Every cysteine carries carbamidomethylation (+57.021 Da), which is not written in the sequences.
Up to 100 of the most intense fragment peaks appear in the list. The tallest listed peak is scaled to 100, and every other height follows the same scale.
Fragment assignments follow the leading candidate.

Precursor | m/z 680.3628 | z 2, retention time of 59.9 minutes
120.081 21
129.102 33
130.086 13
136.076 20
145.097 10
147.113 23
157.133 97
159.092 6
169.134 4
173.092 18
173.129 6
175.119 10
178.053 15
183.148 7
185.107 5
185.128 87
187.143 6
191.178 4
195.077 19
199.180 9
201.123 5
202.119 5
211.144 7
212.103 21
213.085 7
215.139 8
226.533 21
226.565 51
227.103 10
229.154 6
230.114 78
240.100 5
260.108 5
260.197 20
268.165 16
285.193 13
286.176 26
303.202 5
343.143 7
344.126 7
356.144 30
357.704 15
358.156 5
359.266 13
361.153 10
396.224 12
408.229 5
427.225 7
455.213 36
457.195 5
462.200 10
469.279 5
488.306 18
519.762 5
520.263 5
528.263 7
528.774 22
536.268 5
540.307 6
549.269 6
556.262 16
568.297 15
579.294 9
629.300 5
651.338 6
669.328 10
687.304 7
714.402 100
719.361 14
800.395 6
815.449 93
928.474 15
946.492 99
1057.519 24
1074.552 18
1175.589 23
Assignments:
m/z 129.102: y1-18
m/z 130.086: y1-17
m/z 147.113: y1
m/z 157.133: a2
m/z 185.128: b2
m/z 187.143: int LT-28
m/z 202.119: int TQ-28
m/z 212.103: int TQ-18
m/z 215.139: int LT
m/z 227.103: int PE
m/z 230.114: int TQ
m/z 260.108: int QM
m/z 260.197: y2
m/z 268.165: b3-18
m/z 286.176: b3
m/z 343.143: int TQM-18
m/z 356.144: int PEE
m/z 357.704: y6^2
m/z 359.266: y3
m/z 361.153: int TQM
m/z 396.224: b4-18
m/z 408.229: y7^2
m/z 455.213: int PEEV
m/z 457.195: int TPEE
m/z 462.200: int TQMT
m/z 488.306: y4
m/z 528.774: y9-18^2
m/z 568.297: int PEEVI
m/z 579.294: y10-18^2
m/z 629.300: b6-17
m/z 714.402: y6
m/z 815.449: y7
m/z 928.474: y8-18
m/z 946.492: y8
m/z 1057.519: y9-17
m/z 1074.552: y9
m/z 1175.589: y10
Top hit: ALTQMTPEEVIK [near certain, 99%]
Calculated monoisotopic mass: 1358.7116 Da
Mass error: -0.4 ppm
Bonds covered: 9 of 11
Protein match: NADH:ubiquinone oxidoreductase, NADH-binding (51 kD) subunit (Ferpe_1118, H9UCH6)
Organism: Fervidobacterium pennivorans

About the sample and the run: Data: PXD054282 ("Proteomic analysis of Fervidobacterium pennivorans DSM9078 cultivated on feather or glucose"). organism=Fervidobacterium pennivorans DSM 9078. Sample conditions: strain: DSM 9078; genome: CP003260. Protein cleavage by trypsin. Acquired on Orbitrap Exploris 480.